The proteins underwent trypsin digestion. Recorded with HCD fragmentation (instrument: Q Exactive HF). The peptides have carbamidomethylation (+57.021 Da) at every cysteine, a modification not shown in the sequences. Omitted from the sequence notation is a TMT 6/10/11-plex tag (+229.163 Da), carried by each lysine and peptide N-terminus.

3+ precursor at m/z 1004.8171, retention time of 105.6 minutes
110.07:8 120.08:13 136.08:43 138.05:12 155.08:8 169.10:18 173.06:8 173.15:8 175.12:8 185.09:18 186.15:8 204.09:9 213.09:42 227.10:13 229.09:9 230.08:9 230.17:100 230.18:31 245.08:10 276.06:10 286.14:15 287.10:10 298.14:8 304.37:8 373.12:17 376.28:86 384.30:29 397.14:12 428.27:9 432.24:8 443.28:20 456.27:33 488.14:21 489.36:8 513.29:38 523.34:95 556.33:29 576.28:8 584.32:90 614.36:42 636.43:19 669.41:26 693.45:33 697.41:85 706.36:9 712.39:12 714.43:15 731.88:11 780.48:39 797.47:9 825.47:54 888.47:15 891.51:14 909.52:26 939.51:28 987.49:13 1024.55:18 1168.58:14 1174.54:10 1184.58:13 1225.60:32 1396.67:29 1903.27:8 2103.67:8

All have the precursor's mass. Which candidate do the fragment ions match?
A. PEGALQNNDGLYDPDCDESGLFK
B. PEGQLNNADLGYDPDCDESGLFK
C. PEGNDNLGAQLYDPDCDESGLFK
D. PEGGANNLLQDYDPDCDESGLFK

Candidate A. b and y ions matched to peaks: 17 for A, 12 for B, 12 for C and 11 for D.

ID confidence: confident
Interpreted peaks:
230.17 → cleaved tag
523.34 → y2
584.32 → b4
376.28 → y1
697.41 → b5
825.47 → b6
136.08 → imm Y
213.09 → int(DP)
780.48 → y5
513.29 → b3
456.27 → b2
693.45 → y4
1225.60 → b10
1396.67 → y10
556.33 → a4
939.51 → b7
909.52 → y6
669.41 → a5
488.14 → int(DPDC)
636.43 → y3
185.09 → int(DP-CO)
1024.55 → y7
373.12 → int(PDC)
286.14 → int(DGL)
1168.58 → b9
891.51 → y6-H2O
120.08 → imm F
1184.58 → y8
245.08 → int(DE)
287.10 → int(NDG)
276.06 → int(DC)
229.09 → int(NN)
230.08 → int(ND)
428.27 → a2
797.47 → a6
173.06 → int(DG)